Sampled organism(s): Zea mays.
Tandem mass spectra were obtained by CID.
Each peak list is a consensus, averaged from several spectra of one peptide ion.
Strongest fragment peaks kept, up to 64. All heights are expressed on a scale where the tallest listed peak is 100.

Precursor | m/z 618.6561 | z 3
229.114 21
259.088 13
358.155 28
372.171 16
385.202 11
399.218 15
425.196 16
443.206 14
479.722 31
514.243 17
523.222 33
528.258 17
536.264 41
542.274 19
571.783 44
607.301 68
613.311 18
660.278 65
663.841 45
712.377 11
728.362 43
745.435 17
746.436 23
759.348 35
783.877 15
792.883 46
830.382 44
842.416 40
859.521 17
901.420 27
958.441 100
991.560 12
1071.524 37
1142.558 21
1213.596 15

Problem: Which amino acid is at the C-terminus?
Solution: That is arginine (R).

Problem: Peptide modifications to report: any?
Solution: Yes, specifically carbamidomethylation on C16.

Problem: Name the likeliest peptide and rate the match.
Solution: AVVEELAALGAAVHTC[Carbamidomethyl]SR
Estimated probability: 0.99
Alternatives: n/a

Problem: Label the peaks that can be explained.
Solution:
* 958.441 = y9
* 607.301 = y12^2
* 660.278 = y5
* 792.883 = y15^2
* 663.841 = y13^2
* 571.783 = y11^2
* 830.382 = y7
* 728.362 = y14^2
* 536.264 = y10^2
* 842.416 = y16^2
* 1071.524 = y10
* 759.348 = y6
* 523.222 = y4
* 479.722 = y9^2
* 358.155 = internal VEE
* 901.420 = y8
* 1142.558 = y11
* 229.114 = internal VE
* 528.258 = b5
* 372.171 = internal EEL
* 1213.596 = y12
* 783.877 = y15-18^2
* 399.218 = b4
* 443.206 = internal EELA
* 259.088 = internal EE
* 385.202 = internal ELAA
* 712.377 = b7

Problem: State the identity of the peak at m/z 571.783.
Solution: The peak at m/z 571.783 is the ion y11^2, which here means the last 11 residues (ALGAAVHTCSR), charge 2+.

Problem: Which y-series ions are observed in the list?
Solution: y4, y5, y6, y7, y8, y9, y10, y11, y12, y13, y14, y15 and y16.

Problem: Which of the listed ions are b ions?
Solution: b4, b5 and b7.